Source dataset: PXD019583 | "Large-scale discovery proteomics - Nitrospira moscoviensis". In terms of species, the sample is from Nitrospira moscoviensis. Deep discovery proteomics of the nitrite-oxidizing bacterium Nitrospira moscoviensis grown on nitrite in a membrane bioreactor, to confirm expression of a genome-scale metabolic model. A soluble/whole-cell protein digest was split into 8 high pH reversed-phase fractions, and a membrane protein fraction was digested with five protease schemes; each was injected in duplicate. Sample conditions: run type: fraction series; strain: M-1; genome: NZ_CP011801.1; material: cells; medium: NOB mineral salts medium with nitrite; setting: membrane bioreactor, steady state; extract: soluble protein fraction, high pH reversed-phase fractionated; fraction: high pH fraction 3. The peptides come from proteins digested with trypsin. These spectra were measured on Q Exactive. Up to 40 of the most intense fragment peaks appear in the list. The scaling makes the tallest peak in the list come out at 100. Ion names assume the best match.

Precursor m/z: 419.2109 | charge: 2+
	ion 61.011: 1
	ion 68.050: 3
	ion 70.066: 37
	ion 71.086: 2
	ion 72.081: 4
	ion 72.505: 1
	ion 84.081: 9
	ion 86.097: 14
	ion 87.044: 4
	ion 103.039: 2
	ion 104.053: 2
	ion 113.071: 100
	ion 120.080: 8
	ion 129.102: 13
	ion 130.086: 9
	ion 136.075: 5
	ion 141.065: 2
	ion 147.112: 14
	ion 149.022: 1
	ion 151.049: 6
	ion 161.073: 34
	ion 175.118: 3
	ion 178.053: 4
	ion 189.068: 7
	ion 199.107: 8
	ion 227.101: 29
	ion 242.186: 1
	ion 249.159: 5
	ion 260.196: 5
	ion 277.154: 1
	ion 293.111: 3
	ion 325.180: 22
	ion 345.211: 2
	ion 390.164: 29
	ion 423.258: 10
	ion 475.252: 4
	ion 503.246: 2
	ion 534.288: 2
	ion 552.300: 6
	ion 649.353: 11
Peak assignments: 147.11 (y1 +K); 260.20 (y2 +I); 423.26 (y3 +Y); 552.30 (y4 +E); 649.35 (y5 +P); 325.18 (y5^2); 189.07 (b2 +GM); 129.10 (y1-H2O); 130.09 (y1-NH3); 242.19 (y2-H2O); 534.29 (y4-H2O); 161.07 (a2); 199.11 (internal PE-CO); 227.10 (internal PE); 249.16 (internal YI-CO); 277.15 (internal YI); 293.11 (internal EY); 390.16 (internal PEY); 503.25 (internal PEYI); 70.07 (imm. P); 84.08 (imm. K-NH3); 86.10 (imm. L/I); 104.05 (imm. M); 136.08 (imm. Y)
Putative peptide: GMPEYIK
Conf.: 0.99
Modified residues: none; Elemental formula: C38H60N8O11S; Mass error: -3.6 ppm; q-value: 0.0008; Protein's organism: Nitrospira moscoviensis; Residues whose order the peaks leave open: G1-M2